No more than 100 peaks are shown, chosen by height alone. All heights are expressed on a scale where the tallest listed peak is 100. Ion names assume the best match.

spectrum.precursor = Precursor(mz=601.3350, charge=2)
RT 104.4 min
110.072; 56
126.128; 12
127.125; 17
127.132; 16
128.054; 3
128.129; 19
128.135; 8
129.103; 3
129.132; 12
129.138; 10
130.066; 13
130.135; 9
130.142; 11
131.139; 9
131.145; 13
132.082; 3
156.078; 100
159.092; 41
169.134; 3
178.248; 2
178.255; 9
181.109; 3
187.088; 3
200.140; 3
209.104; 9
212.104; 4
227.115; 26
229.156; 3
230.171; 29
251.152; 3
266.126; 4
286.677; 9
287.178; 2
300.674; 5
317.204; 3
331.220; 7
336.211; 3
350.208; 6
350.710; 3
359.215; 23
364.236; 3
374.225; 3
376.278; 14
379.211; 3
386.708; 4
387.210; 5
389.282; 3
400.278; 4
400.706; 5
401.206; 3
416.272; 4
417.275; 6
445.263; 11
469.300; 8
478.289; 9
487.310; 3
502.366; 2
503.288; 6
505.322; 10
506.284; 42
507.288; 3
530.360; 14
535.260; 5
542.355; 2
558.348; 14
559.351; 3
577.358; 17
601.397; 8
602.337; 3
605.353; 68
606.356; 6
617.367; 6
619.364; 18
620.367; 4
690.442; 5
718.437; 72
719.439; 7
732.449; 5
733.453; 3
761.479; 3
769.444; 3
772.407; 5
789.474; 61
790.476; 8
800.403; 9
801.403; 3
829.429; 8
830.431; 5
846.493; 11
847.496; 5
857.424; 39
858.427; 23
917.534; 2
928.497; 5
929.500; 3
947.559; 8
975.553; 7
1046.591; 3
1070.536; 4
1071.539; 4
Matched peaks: y1 156.08; y2 227.12; b1 359.22; b2 506.28; b3 605.35; b4 718.44; b5 789.47; b6 975.55; b7 1046.59; y2-H2O 209.10; a1 331.22; a2 478.29; a3 577.36; a4 690.44; a5 761.48; a6 947.56; imm. H 110.07; imm. W 159.09; cleaved tag 230.17; tag reporter 126.13; tag reporter 127.13; tag reporter 127.13; tag reporter 128.13; tag reporter 128.14; tag reporter 129.13; tag reporter 129.14; tag reporter 130.14; tag reporter 130.14; tag reporter 131.14; tag reporter 131.15; b2 M+1 507.29; b3 M+1 606.36; b4 M+1 719.44; b5 M+1 790.48
Top candidate: (+229.16)-EFVLAWAH - 0.98
Modified residues: a TMT 6/10/11-plex tag on the N-terminus
Molecular formula: C56[13C]4H85N12[15N]O13
Explained intensity: 65%
Backbone bonds with an ion: 7 of 7
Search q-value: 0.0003
Taxon: Desulfitobacterium hafniense
Specificity: one end was not made by the enzyme
Stretches of unproven order: none

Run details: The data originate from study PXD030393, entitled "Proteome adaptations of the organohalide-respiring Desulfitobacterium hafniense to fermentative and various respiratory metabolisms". The sample comes from Desulfitobacterium hafniense DCB-2. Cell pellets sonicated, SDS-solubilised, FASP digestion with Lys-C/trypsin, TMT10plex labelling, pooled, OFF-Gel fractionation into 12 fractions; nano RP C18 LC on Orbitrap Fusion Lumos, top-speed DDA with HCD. Sample conditions: strain: DCB-2; material: cells; extract: OFF-Gel peptide fraction; fraction: 05. Digested with trypsin. Instrument: Orbitrap Fusion Lumos (fragmentation by HCD).